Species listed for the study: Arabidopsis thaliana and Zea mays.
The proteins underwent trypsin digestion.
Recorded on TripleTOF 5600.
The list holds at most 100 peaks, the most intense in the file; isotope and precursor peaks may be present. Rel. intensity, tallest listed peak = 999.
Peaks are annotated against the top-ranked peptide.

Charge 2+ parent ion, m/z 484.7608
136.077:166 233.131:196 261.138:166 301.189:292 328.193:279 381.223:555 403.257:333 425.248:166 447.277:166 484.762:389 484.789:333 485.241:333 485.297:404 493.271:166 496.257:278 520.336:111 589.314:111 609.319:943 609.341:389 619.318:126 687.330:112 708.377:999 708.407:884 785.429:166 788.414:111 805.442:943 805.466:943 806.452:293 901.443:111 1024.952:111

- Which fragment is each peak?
  136.077,Imm-Y
233.131,a2
261.138,b2
328.193,int. VID
381.223,y3
425.248,int. PVID
484.762,prec^2
496.257,y4
609.319,y5
708.407,y6
788.414,y7-NH3
805.442,y7
806.452,y7 M+1

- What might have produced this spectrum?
  YPVIDFSK
Probability: 99%

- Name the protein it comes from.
  Glycosyltransferase (a2, Q5QPZ0, Zea mays), residues 334 to 341 (other genes whose proteins hold it: 1).

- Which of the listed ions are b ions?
  b2.

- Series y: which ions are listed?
  y3, y4, y5, y6 and y7.